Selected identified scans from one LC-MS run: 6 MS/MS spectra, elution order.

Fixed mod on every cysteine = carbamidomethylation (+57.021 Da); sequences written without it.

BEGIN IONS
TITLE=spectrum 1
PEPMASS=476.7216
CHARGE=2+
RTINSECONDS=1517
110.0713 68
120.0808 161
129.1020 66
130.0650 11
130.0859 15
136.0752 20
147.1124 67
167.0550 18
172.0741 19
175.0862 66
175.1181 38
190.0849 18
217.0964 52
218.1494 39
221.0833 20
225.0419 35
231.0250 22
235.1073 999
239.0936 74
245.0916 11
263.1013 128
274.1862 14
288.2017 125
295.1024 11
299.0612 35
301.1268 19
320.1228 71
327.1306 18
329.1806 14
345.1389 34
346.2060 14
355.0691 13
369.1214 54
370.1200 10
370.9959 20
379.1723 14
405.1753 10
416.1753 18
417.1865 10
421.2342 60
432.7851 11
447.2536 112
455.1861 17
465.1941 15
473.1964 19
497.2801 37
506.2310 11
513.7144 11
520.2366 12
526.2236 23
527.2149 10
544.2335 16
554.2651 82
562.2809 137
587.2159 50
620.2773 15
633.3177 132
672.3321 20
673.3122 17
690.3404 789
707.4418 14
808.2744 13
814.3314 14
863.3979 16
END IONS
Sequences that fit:
#1 DFGADTQAK - almost certain, 99%
Source protein: Ankyrin repeat and SOCS box protein 9 (ASB9, Q96DX5)
Peak annotations: 120.0808 (Imm-F), 129.1020 (y1-H2O), 130.0859 (y1-NH3), 147.1124 (y1), 218.1494 (y2), 235.1073 (a2), 245.0916 (b2-H2O), 263.1013 (b2), 320.1228 (b3), 327.1306 (int. DTQ-H2O), 329.1806 (y3-NH3), 345.1389 (int. DTQ), 346.2060 (y3), 416.1753 (int. ADTQ), 447.2536 (y4), 562.2809 (y5), 633.3177 (y6), 672.3321 (y7-H2O), 673.3122 (y7-NH3), 690.3404 (y7)

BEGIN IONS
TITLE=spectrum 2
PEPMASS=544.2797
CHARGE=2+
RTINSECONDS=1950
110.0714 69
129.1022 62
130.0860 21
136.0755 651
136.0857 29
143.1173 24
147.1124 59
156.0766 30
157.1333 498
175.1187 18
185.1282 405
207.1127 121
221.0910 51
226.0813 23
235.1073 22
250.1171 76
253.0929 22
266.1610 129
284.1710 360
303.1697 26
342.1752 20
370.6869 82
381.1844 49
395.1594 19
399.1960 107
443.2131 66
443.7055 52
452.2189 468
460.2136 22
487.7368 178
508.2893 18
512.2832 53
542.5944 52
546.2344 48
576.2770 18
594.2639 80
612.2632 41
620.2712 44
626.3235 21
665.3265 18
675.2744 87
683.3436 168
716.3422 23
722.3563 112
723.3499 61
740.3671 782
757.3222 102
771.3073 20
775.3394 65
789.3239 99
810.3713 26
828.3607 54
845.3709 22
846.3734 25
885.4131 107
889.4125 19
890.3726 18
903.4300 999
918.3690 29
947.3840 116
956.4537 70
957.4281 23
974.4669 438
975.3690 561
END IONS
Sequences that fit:
#1 IAYGGNIDHK - almost certain, 99%
Source protein: Ankyrin repeat and SOCS box protein 9 (ASB9, Q96DX5)
Peak annotations: 110.0714 (Imm-H), 129.1022 (y1-H2O), 130.0860 (y1-NH3), 136.0755 (Imm-Y), 147.1124 (y1), 157.1333 (a2), 185.1282 (b2), 207.1127 (int. AY-CO), 221.0910 (int. YG), 235.1073 (int. AY), 253.0929 (int. DH), 266.1610 (y2-H2O), 284.1710 (y2), 342.1752 (y6 2+), 370.6869 (y7 2+), 381.1844 (y3-H2O), 399.1960 (y3), 443.2131 (y8-H2O 2+), 443.7055 (y8-NH3 2+), 452.2189 (y8 2+), 487.7368 (y9 2+), 512.2832 (y4), 576.2770 (b6), 626.3235 (y5), 683.3436 (y6), 722.3563 (y7-H2O), 740.3671 (y7), 885.4131 (y8-H2O), 903.4300 (y8), 956.4537 (y9-H2O), 974.4669 (y9)

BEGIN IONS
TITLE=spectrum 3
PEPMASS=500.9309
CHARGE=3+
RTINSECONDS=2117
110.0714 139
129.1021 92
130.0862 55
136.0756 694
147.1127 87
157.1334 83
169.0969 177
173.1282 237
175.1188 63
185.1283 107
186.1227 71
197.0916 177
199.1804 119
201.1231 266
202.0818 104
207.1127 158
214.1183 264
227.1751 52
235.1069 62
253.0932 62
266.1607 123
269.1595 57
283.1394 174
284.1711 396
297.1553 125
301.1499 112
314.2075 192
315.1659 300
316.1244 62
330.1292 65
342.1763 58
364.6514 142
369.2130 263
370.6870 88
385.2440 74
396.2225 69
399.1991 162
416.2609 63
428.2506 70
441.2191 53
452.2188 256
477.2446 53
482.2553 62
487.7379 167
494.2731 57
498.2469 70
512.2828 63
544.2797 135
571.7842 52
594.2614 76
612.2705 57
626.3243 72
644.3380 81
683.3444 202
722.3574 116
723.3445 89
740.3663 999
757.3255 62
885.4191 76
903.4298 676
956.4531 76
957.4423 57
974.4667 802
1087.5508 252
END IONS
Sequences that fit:
#1 VNSLIAYGGNIDHK - almost certain, 99%
Source protein: Ankyrin repeat and SOCS box protein 9 (ASB9, Q96DX5)
Peak annotations: 110.0714 (Imm-H), 129.1021 (y1-H2O), 130.0862 (y1-NH3), 136.0756 (Imm-Y), 147.1127 (y1), 157.1334 (int. IA-CO), 173.1282 (int. SL-CO), 185.1283 (int. IA), 186.1227 (a2), 197.0916 (b2-NH3), 199.1804 (int. LI-CO), 201.1231 (int. SL), 202.0818 (int. NS), 207.1127 (int. AY-CO), 214.1183 (b2), 227.1751 (int. LI), 235.1069 (int. AY), 253.0932 (int. DH), 266.1607 (y2-H2O), 283.1394 (b3-H2O), 284.1711 (y2), 297.1553 (int. NSL-H2O), 301.1499 (b3), 314.2075 (int. SLI), 315.1659 (int. NSL), 342.1763 (y6 2+), 370.6870 (y7 2+), 385.2440 (int. SLIA), 396.2225 (b4-H2O), 399.1991 (y3), 428.2506 (int. NSLI), 452.2188 (y8 2+), 487.7379 (y9 2+), 494.2731 (y4-H2O), 512.2828 (y4), 544.2797 (y10 2+), 626.3243 (y5), 644.3380 (y12 2+), 683.3444 (y6), 722.3574 (y7-H2O), 723.3445 (y7-NH3), 740.3663 (y7), 885.4191 (y8-H2O), 903.4298 (y8), 956.4531 (y9-H2O), 957.4423 (y9-NH3), 974.4667 (y9), 1087.5508 (y10)

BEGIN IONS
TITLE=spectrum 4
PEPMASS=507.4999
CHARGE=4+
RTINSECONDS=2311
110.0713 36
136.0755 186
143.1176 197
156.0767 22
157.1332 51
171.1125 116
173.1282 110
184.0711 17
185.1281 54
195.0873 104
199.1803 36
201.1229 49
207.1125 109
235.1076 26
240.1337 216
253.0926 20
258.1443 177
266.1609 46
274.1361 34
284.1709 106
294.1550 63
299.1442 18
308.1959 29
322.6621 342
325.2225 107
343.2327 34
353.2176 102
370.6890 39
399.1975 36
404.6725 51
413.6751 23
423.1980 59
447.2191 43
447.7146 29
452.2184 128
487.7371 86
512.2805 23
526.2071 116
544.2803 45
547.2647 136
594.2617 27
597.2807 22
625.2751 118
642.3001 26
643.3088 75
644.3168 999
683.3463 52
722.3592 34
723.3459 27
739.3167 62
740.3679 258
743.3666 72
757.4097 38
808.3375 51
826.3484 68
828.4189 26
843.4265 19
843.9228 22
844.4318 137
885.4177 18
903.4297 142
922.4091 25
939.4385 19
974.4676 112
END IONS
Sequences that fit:
#1 HVECVNSLIAYGGNIDHK isolated at M+1 - highly likely, 90%
Source protein: Ankyrin repeat and SOCS box protein 9 (ASB9, Q96DX5)
Peak annotations: 110.0713 (Imm-H), 136.0755 (Imm-Y), 266.1609 (y2-H2O), 284.1709 (y2), 370.6890 (y7 2+), 399.1975 (y3), 404.6725 (b7-H2O 2+), 413.6751 (b7 2+), 452.2184 (y8 2+), 487.7371 (y9 2+), 512.2805 (y4), 526.2071 (b4), 544.2803 (y10 2+), 597.2807 (a5), 625.2751 (b5), 683.3463 (y6), 722.3592 (y7-H2O), 723.3459 (y7-NH3), 739.3167 (b6), 740.3679 (y7), 808.3375 (b7-H2O), 826.3484 (b7), 885.4177 (y8-H2O), 903.4297 (y8), 922.4091 (b8-NH3), 939.4385 (b8), 974.4676 (y9)

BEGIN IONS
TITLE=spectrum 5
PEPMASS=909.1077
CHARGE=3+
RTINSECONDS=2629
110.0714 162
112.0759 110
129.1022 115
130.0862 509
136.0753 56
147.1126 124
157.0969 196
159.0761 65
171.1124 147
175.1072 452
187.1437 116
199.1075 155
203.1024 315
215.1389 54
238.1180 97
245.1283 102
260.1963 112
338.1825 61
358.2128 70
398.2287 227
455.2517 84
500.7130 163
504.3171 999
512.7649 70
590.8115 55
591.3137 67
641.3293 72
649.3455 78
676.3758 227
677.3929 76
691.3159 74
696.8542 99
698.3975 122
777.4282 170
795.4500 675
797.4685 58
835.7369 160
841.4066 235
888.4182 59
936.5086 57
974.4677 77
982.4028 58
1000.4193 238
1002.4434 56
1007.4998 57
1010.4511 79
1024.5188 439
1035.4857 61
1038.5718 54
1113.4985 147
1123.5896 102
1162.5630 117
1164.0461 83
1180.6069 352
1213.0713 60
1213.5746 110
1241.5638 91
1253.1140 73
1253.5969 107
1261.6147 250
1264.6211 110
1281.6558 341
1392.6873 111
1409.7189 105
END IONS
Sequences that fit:
#1 (+43.01)-TPTGWTLDQCIQTGVDNPGHPFIK - highly likely, 90%
Source protein: Creatine kinase U-type, mitochondrial (CKMT1A, P12532)
Peak annotations: 110.0714 (Imm-H), 129.1022 (y1-H2O), 130.0862 (y1-NH3), 147.1126 (y1), 157.0969 (int. GV), 159.0761 (int. TG), 171.1124 (int. PT-CO), 187.1437 (int. TL-CO), 199.1075 (int. PT), 215.1389 (int. TL), 245.1283 (int. PF), 260.1963 (y2), 358.2128 (int. PFI), 398.2287 (y7 2+), 455.2517 (y8 2+), 504.3171 (y4), 512.7649 (y9 2+), 590.8115 (y11 2+), 591.3137 (y11 2+ M+1), 641.3293 (y12 2+), 649.3455 (int. PGHPFI), 696.8542 (y13-NH3 2+), 698.3975 (y6), 795.4500 (y7), 1007.4998 (y9-NH3), 1024.5188 (y9), 1123.5896 (y10), 1180.6069 (y11), 1264.6211 (y12-NH3), 1281.6558 (y12), 1392.6873 (y13-NH3), 1409.7189 (y13)

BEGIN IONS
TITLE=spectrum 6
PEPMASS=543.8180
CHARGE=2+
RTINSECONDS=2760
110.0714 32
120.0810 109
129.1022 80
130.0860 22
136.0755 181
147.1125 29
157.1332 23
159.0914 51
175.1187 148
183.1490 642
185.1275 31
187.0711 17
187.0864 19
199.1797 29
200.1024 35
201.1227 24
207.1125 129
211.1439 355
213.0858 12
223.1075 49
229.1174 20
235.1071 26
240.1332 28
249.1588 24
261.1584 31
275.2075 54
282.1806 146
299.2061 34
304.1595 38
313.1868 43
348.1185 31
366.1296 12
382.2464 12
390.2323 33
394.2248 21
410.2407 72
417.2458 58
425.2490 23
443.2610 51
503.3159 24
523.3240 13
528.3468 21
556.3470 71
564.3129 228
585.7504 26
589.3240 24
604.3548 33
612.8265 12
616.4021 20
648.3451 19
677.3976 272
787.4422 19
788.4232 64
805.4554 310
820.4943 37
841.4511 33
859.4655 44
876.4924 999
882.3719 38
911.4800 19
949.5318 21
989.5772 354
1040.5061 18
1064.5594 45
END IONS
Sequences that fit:
#1 PLAQLFLER - almost certain, 99%
Source protein: Ankyrin repeat and SOCS box protein 9 (ASB9, Q96DX5)
Peak annotations: 120.0810 (Imm-F), 157.1332 (int. LA-CO), 175.1187 (y1), 183.1490 (a2), 185.1275 (int. LA), 200.1024 (int. AQ), 211.1439 (b2), 261.1584 (int. LF), 282.1806 (b3), 304.1595 (y2), 313.1868 (int. LAQ), 382.2464 (a4), 394.2248 (y6-H2O 2+), 410.2407 (b4), 417.2458 (y3), 523.3240 (b5), 564.3129 (y4), 677.3976 (y5), 787.4422 (y6-H2O), 788.4232 (y6-NH3), 805.4554 (y6), 859.4655 (y7-NH3), 876.4924 (y7), 989.5772 (y8)

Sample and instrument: The sample was obtained from Homo sapiens. Peptides were fragmented with HCD.